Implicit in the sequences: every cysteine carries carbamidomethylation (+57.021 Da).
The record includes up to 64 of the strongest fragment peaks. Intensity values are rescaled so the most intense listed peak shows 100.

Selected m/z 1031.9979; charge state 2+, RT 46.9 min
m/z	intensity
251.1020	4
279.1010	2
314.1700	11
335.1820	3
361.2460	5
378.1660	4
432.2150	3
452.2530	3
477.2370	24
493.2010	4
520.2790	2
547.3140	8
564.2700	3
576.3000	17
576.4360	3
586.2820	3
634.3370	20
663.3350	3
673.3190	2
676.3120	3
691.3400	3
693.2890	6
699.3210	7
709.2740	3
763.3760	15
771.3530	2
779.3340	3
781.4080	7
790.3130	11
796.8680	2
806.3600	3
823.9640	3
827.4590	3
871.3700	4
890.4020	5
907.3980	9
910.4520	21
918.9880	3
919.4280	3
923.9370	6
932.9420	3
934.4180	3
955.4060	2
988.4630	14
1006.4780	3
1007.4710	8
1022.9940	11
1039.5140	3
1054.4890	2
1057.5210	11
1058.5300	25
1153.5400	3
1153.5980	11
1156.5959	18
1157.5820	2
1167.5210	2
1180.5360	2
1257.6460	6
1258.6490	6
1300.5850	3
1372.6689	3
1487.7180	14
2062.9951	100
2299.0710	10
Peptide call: VVDYVDDTVFFESGETIK - 0.99
Mods: none
Elemental formula: C94H139N19O33
Calculated mass: 2061.9783 Da
Mass error: +1.4 ppm
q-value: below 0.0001
Organism: Flavobacterium johnsoniae
Neutral mass: 2061.981 Da
Stretches of unproven order: G14-E15, T16-K18
Peak identities: internal-DY-CO 251.1020, internal-DY 279.1010, b(3) 314.1700, y(3) 361.2460, internal-VDY 378.1660, b(4) 477.2370, y(5) 547.3140, b(5) 576.3000, y(6) 634.3370, a(6) 663.3350, b(6)-H2O 673.3190, b(6) 691.3400, y(7) 763.3760, b(7) 806.3600, b(8) 907.3980, y(8) 910.4520, y(16)-H2O(2+) 923.9370, y(16)(2+) 932.9420, b(9)-H2O 988.4630, b(9) 1006.4780, precursor-H2O(2+) 1022.9940, y(9)-H2O 1039.5140, y(9) 1057.5210, b(10) 1153.5400, y(10) 1156.5959, y(11) 1257.6460, y(11) 13C 1258.6490, b(11) 1300.5850, y(12) 1372.6689, y(13) 1487.7180, precursor 2062.9951

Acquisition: The analysed material came from Flavobacterium johnsoniae. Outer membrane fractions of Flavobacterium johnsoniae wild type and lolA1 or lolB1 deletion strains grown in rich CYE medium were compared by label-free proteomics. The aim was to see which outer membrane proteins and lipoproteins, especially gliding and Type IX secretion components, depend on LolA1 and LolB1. For digestion, trypsin was used. The spectra were recorded on timsTOF Pro.